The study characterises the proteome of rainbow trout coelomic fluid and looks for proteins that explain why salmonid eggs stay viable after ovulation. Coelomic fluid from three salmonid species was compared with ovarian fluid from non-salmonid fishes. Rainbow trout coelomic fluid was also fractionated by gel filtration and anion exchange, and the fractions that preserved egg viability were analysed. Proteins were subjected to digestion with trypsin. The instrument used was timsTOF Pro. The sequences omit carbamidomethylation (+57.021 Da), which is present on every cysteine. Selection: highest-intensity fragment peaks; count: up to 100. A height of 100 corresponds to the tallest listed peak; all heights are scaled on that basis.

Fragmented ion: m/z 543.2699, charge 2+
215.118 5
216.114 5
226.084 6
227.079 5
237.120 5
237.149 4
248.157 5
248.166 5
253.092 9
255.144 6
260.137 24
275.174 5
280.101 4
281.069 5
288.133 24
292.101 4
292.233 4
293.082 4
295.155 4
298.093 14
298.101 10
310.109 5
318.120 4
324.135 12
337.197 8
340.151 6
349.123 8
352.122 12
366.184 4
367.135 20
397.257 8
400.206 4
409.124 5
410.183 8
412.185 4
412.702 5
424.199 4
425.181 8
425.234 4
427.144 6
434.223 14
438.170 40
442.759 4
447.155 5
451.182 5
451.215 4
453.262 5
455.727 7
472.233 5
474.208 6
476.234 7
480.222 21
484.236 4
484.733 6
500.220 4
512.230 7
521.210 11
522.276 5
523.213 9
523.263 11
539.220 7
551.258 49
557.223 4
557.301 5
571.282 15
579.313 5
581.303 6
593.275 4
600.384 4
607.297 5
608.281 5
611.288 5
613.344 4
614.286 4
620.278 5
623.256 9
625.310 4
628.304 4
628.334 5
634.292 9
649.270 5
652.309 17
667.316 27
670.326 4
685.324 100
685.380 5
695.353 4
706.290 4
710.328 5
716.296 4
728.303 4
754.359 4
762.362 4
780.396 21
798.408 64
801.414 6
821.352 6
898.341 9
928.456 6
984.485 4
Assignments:
- y2 +TK, 248.16
- y4 +DA, 434.22
- y5 +H, 571.28
- y6 +G, 628.30
- y7 +G, 685.32
- y8 +I, 798.41
- y9 +W, 984.49
- b2 +TW, 288.13
- y7-H2O, 667.32
- y8-H2O, 780.40
- y9-NH3(2+), 484.24
- a2, 260.14
- internal GGHD, 367.14
Putative peptide: TWIGGHDATK
Est. probability: 0.99
Alternatives: none close
PTMs: none; Chemical formula: C48H72N14O15; Error: -4.5 ppm; Explained intensity: 35%; Stretches of unproven order: D7-A8, T9-K10